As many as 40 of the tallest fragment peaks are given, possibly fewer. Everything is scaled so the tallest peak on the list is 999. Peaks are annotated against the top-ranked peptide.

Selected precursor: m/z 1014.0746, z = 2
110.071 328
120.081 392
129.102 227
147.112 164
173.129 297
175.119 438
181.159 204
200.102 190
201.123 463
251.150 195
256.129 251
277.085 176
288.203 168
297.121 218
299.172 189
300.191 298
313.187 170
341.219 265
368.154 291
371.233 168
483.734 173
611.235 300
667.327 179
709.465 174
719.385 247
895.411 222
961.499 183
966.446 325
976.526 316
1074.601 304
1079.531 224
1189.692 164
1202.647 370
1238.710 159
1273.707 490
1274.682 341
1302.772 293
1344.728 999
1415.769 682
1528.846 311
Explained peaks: a2 (173.129) | y1 (175.119) | AQ internal (200.102) | b2 (201.123) | y2 (288.203) | VAQ internal (299.172) | b3 (300.191) | AQL internal (313.187) | b4 (371.233) | y6 (719.385) | y8 (961.499) | y9 (1074.601) | y10 (1202.647) | y11 (1273.707) | y12 (1344.728) | y13 (1415.769) | y14 (1528.846)
ID: SLVAQLAAAQLELQMTALR
Chance of being right: 0.99
Modified residues: none
Formula: C88H155N25O27S
Bond coverage: 13 of 18
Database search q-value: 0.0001
Species: Homo sapiens
Observed mass: 2026.135 Da
Residues whose order the peaks leave open: S1-L2, E12-L13, Q14-A17

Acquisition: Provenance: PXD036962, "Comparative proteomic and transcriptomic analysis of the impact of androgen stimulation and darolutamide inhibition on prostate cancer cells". The sample material stems from Homo sapiens. The sample: strain: VCaP; material: prostate cancer cell line. The protein sample was treated with trypsin for digestion. Mass spectrometer Q Exactive Plus, fragmentation HCD.